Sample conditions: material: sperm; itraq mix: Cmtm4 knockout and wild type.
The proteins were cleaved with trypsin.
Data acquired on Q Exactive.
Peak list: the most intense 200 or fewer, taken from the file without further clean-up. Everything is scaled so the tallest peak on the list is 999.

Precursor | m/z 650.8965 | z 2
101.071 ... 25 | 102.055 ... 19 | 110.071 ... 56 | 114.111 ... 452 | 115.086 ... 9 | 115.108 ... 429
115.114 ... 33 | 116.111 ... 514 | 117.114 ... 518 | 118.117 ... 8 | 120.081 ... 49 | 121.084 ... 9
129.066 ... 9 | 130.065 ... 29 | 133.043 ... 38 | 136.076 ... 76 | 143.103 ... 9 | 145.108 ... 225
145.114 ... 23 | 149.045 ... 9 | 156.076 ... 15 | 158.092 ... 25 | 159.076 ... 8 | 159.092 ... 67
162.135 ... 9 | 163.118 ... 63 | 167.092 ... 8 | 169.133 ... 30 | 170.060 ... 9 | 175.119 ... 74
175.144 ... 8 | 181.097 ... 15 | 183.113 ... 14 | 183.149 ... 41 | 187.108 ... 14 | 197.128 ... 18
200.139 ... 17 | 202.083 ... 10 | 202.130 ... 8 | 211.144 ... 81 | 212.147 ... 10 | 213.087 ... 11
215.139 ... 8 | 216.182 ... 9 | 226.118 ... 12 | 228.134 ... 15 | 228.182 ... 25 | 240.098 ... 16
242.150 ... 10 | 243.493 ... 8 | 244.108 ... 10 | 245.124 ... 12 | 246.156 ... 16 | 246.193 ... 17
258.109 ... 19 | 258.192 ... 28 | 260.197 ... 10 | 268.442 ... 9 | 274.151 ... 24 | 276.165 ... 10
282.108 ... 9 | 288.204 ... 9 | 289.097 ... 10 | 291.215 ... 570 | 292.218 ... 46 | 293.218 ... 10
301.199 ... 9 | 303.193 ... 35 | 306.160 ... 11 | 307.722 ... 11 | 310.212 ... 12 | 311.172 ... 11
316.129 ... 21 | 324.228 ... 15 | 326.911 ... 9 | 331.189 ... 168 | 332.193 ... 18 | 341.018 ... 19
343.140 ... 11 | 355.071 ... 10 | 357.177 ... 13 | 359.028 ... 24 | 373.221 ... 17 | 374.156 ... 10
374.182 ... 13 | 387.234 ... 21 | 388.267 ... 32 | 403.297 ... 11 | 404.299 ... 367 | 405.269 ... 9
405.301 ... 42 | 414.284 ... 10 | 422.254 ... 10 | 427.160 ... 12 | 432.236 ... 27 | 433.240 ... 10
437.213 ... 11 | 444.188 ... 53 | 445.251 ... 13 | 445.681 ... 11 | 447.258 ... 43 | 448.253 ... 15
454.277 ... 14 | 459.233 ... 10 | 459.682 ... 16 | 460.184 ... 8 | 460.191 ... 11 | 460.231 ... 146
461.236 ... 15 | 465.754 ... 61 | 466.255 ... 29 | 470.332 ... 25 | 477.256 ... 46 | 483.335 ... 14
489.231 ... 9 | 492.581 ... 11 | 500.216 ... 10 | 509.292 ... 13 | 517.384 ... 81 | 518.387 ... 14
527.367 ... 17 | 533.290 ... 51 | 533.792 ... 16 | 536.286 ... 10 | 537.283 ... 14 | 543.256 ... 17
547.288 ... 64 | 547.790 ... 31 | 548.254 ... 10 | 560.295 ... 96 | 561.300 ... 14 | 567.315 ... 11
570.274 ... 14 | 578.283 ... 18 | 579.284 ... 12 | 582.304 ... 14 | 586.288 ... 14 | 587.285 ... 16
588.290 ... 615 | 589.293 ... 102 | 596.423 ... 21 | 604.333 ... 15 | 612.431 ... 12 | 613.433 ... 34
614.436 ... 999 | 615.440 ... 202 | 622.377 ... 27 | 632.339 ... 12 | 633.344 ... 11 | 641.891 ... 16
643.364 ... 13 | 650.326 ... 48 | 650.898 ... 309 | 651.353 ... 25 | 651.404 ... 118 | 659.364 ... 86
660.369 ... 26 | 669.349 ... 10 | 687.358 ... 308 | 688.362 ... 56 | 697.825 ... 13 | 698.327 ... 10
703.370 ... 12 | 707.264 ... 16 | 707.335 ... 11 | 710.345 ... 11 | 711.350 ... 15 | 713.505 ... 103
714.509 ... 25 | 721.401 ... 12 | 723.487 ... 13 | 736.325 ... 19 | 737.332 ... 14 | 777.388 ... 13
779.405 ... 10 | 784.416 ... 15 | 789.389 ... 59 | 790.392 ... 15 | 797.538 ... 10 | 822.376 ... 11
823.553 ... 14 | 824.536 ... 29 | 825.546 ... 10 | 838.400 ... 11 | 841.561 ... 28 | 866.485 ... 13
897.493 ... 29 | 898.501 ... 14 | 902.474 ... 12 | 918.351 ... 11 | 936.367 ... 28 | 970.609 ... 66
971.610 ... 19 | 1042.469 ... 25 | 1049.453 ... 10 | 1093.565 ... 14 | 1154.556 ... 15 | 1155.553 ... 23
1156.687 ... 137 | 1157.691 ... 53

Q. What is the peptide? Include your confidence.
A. [iTRAQ4plex]-WEQVPLIK[iTRAQ4plex]
P(correct): 0.99

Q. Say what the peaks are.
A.
m/z 291.215: y1
m/z 404.299: y2
m/z 517.384: y3
m/z 614.436: y4
m/z 307.722: y4^2
m/z 713.505: y5
m/z 841.561: y6
m/z 970.609: y7
m/z 331.189: b1
m/z 460.231: b2
m/z 588.290: b3
m/z 687.358: b4
m/z 784.416: b5
m/z 897.493: b6
m/z 596.423: y4-18
m/z 824.536: y6-17
m/z 570.274: b3-18
m/z 669.349: b4-18
m/z 303.193: a1
m/z 432.236: a2
m/z 560.295: a3
m/z 659.364: a4
m/z 641.891: precursor-18^2
m/z 650.898: precursor^2
m/z 169.133: internal-VP-28
m/z 183.149: internal-PL-28
m/z 197.128: internal-VP
m/z 200.139: internal-QV-28
m/z 211.144: internal-PL
m/z 228.134: internal-QV
m/z 240.098: internal-EQ-18
m/z 258.109: internal-EQ
m/z 310.212: internal-VPL
m/z 324.228: internal-PLI
m/z 357.177: internal-EQV
m/z 101.071: Imm-Q
m/z 102.055: Imm-E
m/z 159.092: Imm-W
m/z 145.108: intact tag
m/z 114.111: reporter ion
m/z 115.108: reporter ion
m/z 115.114: reporter ion
m/z 116.111: reporter ion
m/z 117.114: reporter ion
m/z 118.117: reporter ion iso1
m/z 212.147: internal-PL iso1
m/z 292.218: y1 iso1
m/z 332.193: b1 iso1
m/z 405.301: y2 iso1
m/z 433.240: a2 iso1
m/z 461.236: b2 iso1
m/z 518.387: y3 iso1
m/z 561.300: a3 iso1
m/z 589.293: b3 iso1
m/z 615.440: y4 iso1
m/z 651.404: precursor^2 iso1
m/z 660.369: a4 iso1
m/z 688.362: b4 iso1
m/z 714.509: y5 iso1
m/z 825.546: y6-17 iso1
m/z 898.501: b6 iso1
m/z 971.610: y7 iso1

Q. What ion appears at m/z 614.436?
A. What appears at m/z 614.436 is y4, namely the last 4 residues (PLIK), charge 1+.

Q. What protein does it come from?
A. Thymidylate kinase (Dtymk, P97930), residues 77 to 84.

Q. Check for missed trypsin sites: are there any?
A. None were missed.